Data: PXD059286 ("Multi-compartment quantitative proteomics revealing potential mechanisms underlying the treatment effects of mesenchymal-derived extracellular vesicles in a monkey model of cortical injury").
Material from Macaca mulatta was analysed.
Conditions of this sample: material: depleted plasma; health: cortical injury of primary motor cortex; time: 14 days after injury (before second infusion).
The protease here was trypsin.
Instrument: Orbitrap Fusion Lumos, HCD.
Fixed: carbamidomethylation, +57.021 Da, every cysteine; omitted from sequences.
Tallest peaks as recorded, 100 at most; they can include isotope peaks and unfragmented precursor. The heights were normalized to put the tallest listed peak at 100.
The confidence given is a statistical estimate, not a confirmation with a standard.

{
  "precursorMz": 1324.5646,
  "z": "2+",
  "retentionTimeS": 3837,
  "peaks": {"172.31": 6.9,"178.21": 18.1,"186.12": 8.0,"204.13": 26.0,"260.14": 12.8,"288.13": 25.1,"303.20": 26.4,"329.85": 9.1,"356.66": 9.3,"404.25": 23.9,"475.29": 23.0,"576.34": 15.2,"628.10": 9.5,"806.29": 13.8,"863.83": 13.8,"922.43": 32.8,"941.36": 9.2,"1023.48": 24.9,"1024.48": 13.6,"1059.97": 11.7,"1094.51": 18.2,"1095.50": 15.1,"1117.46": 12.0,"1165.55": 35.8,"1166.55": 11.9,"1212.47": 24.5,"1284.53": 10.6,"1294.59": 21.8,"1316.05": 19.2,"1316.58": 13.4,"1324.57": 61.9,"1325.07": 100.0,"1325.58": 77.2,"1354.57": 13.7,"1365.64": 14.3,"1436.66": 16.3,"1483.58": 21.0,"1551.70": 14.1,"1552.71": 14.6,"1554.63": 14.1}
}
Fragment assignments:
* 204.13 = y2 +GK
* 303.20 = y3 +V
* 404.25 = y4 +T
* 475.29 = y5 +A
* 576.34 = y6 +T
* 922.43 = y9 +GEC
* 1023.48 = y10 +T
* 1094.51 = y11 +A
* 1165.55 = y12 +A
* 1294.59 = y13 +E
* 1365.64 = y14 +A
* 1436.66 = y15 +A
* 1551.70 = y16 +D
* 288.13 = b2 +TW
* 806.29 = b6
* 1212.47 = b9 +YKD
* 1483.58 = b12 +AAE
* 1554.63 = b13 +A
* 186.12 = y2-H2O
* 260.14 = a2
* 1316.05 = prec-NH3++
* 1324.57 = prec++
* 1024.48 = y10 13C
* 1166.55 = y12 13C
* 1325.07 = prec++ 13C
* 1325.58 = prec++ 13C2
* 1552.71 = y16 13C
Leading candidate: TWQDCDYKDAAEAATGECTATVGK
Est. probability: 99%
Alternative assignments: -
Chemical formula: C109H166N30O43S2
Calculated monoisotopic mass: 2647.1166 Da
Bonds covered: 15 of 23
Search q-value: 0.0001
Species: Macaca mulatta
Observed mass: 2647.115 Da
Residues the ladder does not order: T1-W2, Q3-D6, Y7-K8, G16-C18, G23-K24